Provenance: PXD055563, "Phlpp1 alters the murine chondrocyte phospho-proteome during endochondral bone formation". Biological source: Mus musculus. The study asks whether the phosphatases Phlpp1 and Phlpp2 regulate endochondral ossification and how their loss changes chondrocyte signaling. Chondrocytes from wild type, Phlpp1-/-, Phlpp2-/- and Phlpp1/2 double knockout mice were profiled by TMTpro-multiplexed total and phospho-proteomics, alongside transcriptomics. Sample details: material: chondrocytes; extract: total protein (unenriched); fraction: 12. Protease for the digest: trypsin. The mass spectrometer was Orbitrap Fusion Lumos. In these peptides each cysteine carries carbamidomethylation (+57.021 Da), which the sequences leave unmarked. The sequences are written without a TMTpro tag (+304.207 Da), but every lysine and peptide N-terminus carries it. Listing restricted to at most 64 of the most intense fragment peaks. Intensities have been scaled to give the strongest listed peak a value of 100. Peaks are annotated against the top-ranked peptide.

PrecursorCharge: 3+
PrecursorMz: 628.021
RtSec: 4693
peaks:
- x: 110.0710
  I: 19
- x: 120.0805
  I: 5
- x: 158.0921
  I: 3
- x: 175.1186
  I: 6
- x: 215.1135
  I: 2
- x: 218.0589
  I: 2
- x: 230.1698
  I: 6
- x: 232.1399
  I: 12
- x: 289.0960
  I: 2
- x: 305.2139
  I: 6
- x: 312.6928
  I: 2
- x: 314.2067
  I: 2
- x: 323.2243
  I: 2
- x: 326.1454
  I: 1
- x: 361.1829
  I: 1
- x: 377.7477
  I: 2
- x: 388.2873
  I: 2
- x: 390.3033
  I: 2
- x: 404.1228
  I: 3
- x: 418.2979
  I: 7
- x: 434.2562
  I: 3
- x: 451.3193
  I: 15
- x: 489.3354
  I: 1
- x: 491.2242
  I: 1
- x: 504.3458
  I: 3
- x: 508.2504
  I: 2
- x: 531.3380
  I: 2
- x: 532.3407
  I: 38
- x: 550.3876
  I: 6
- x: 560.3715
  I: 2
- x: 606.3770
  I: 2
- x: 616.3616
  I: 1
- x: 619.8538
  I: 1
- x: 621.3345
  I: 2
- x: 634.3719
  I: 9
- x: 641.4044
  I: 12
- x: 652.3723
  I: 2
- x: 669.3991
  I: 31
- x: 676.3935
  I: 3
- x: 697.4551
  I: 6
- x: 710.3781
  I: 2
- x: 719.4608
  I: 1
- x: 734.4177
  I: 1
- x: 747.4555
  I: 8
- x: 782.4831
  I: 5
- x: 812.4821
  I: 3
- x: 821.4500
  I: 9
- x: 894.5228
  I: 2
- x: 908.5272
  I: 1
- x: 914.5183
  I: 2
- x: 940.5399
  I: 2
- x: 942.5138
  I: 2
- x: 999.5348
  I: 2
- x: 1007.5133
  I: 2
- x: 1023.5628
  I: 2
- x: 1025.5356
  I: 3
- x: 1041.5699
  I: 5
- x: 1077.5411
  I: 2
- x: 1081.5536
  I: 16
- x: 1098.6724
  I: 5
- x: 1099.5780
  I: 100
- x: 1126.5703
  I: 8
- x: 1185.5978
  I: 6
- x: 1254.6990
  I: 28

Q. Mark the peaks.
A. 532.3407 = b2, 669.3991 = b3, 110.0710 = Imm-H, 451.3193 = y1, 641.4044 = a3, 418.2979 = b1, 305.2139 = intact tag, 1185.5978 = b8, 550.3876 = y2, 697.4551 = y3, 120.0805 = Imm-F, 782.4831 = b4, 812.4821 = y4, 404.1228 = CGAD internal, 504.3458 = a2, 942.5138 = b5, 390.3033 = a1, 999.5348 = b6, 652.3723 = b3-NH3, 940.5399 = y6, 914.5183 = a5, 289.0960 = CGA internal

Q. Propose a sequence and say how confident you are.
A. LNHLCGADFVK
Conf.: 0.99
Another precursor seems to contribute: ESLLFEGR [z=2] - 175.1186 = y1, 232.1399 = y2, 361.1829 = y3, 508.2504 = y4, 621.3345 = y5, 634.3719 = b3, 734.4177 = y6, 747.4555 = b4, 821.4500 = y7, 894.5228 = b5, 1023.5628 = b6